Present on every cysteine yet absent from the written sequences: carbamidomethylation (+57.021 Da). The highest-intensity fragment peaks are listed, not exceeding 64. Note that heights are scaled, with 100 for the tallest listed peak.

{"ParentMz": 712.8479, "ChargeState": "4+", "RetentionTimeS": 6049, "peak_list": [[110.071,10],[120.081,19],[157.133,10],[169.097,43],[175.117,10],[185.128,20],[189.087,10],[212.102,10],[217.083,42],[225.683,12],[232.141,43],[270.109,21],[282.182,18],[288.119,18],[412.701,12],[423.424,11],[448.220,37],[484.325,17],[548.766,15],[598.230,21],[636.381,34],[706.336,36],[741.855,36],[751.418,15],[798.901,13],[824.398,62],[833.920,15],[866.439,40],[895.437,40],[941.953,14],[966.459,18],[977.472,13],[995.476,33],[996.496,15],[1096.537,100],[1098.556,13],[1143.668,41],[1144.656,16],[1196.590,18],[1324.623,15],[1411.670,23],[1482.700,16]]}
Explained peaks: y1 +R at 175.12, y2 +G at 232.14, y5 +YLK at 636.38, y6 +D at 751.42, y7 +D at 866.44, y8 +E at 995.48, y9 +T at 1096.54, y9++ at 548.77, y11 +EV at 1324.62, y12 +S at 1411.67, y12++ at 706.34, y13 +A at 1482.70, y13++ at 741.86, y15++ +AL at 833.92, y17++ +SE at 941.95, y18++ +A at 977.47, b5 at 598.23, b7 +LL at 824.40, b7++ at 412.70, b8 +A at 895.44, b8++ at 448.22, b9 +A at 966.46, int(LA-CO) at 157.13, int(LA) at 185.13, int(SE-CO) at 189.09, int(SE) at 217.08, int(ASE-H2O) at 270.11, int(ASE) at 288.12, imm. H at 110.07
Candidate: VHDDMLLAASEALASEVTEDDYLKGR - confident, 99%
Molecular formula: C121H194N32O45S | Calculated mass: 2847.3597 Da | Error: +1.0 ppm | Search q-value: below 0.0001 | Residues the ladder does not order: V1-M5, S10-E11, A12-L13, E16-V17, Y22-K24

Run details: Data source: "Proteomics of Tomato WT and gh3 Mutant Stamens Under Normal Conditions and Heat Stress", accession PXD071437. Source species: Solanum lycopersicum. Recorded for this sample: strain: Micro-Tom; material: stamens from 10 mm floral buds. The digesting enzyme was trypsin. Analysis was carried out on Q Exactive.